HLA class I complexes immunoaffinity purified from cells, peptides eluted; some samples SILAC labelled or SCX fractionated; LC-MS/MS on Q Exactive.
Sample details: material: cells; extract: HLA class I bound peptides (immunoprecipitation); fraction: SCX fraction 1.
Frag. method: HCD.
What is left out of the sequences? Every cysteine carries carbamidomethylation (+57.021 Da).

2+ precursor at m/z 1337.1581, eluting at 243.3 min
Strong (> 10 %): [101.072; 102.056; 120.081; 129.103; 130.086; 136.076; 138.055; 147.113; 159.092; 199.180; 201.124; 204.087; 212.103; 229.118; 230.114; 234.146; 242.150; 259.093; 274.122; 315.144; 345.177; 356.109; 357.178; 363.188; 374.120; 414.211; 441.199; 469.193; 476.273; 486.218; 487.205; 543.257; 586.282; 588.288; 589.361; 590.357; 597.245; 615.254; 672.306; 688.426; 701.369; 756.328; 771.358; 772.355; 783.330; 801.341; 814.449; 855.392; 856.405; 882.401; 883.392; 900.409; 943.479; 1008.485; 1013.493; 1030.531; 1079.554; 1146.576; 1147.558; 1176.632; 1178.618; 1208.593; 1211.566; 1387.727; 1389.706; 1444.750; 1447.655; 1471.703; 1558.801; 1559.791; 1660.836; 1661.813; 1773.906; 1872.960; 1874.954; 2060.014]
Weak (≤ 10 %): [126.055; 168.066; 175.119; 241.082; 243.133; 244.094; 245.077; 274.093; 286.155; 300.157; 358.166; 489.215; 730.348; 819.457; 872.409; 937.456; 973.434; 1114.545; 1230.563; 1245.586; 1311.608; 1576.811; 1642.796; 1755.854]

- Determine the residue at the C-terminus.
  K (lysine).

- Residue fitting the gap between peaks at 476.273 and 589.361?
  A gap of 113.088 fits leucine or isoleucine (L/I), residue mass 113.084.

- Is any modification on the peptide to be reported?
  Negative.

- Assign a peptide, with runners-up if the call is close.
  EEDLQWVLTDGPNPPYMVLLESK
Reliability: near certain, 99%

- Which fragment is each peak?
  101.072 -> Imm-Q | 102.056 -> a1 | 129.103 -> y1-H2O | 130.086 -> y1-NH3 | 136.076 -> Imm-Y | 147.113 -> y1 | 159.092 -> Imm-W | 201.124 -> internal DL-CO | 212.103 -> internal PN | 229.118 -> internal DL | 234.146 -> y2 | 241.082 -> b2-H2O | 242.150 -> internal LQ | 243.133 -> internal LE | 245.077 -> internal ED | 259.093 -> b2 | 286.155 -> internal WV | 315.144 -> internal QW | 345.177 -> y3-H2O | 356.109 -> b3-H2O | 357.178 -> internal DLQ | 363.188 -> y3 | 374.120 -> b3 | 414.211 -> internal QWV | 469.193 -> b4-H2O | 476.273 -> y4 | 486.218 -> internal EDLQ | 487.205 -> b4 | 489.215 -> internal PPYM | 543.257 -> internal DLQW | 588.288 -> internal PPYMV | 589.361 -> y5 | 597.245 -> b5-H2O | 615.254 -> b5 | 688.426 -> y6 | 701.369 -> internal PPYMVL | 783.330 -> b6-H2O | 801.341 -> b6 | 819.457 -> y7 | 882.401 -> b7-H2O | 883.392 -> b7-NH3 | 900.409 -> b7 | 1013.493 -> b8 | 1114.545 -> b9 | 1176.632 -> y10 | 1211.566 -> b10-H2O | 1387.727 -> y12 | 1444.750 -> y13 | 1559.791 -> y14 | 1642.796 -> y15-H2O | 1660.836 -> y15 | 1773.906 -> y16 | 1872.960 -> y17

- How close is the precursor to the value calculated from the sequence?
  The calculated m/z comes out at 1337.1595, for an error of -1.0 ppm.

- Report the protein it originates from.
  Nicastrin (NCSTN, Q92542), residues 79 to 101.